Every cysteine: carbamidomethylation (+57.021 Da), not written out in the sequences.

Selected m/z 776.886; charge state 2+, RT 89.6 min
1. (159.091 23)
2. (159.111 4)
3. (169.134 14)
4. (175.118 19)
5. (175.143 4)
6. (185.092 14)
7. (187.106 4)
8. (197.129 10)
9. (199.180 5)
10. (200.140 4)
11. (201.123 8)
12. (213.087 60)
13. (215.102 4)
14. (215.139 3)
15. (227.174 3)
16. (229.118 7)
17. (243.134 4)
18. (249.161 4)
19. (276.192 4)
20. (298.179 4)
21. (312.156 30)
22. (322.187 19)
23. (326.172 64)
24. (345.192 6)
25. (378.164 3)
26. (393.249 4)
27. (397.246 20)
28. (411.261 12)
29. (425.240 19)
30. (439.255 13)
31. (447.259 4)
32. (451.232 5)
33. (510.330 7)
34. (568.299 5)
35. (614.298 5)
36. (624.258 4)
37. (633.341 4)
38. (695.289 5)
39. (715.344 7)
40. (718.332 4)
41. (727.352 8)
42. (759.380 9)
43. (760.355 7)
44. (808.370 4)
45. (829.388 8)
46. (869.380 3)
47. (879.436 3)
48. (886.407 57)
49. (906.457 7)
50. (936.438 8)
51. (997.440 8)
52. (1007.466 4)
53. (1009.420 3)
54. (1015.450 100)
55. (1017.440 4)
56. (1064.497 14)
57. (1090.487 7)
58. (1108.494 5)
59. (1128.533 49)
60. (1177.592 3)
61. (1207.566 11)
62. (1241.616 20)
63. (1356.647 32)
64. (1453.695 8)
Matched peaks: 175.118 = y1 +R, 322.187 = y2 +F, 451.232 = y3 +E, 614.298 = y4 +Y, 715.344 = y5 +T, 829.388 = y6 +N, 886.407 = y7 +G, 1015.450 = y8 +E, 1128.533 = y9 +I, 1241.616 = y10 +L, 1356.647 = y11 +D, 1453.695 = y12 +P, 727.352 = y12(2+), 197.129 = b2 +VP, 312.156 = b3 +D, 425.240 = b4 +L, 869.380 = y7-NH3, 997.440 = y8-H2O, 169.134 = a2, 397.246 = a4, 185.092 = int(PD-CO), 199.180 = int(LI-CO), 201.123 = int(DL-CO), 213.087 = int(PD), 215.139 = int(IE-CO), 227.174 = int(LI), 229.118 = int(DL), 243.134 = int(IE), 326.172 = int(PDL), 439.255 = int(PDLI), 568.299 = int(PDLIE)
Assignment: VPDLIEGNTYEFR (confidence 0.99)
Mods: none; Chemical formula: C70H105N17O23; Monoisotopic mass: 1551.7569 Da; Intensity explained: 76%; Cleavages seen: 12 of 12; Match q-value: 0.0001

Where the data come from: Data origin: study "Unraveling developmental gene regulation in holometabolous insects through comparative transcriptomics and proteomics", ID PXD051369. This sample is of Bombyx mori origin. Recorded for this sample: material: whole animal; time: egg, freshly laid (white); stage: egg. The peptides result from digestion with trypsin. The peptide ions were fragmented by HCD; the mass spectrometer was Orbitrap Exploris 480.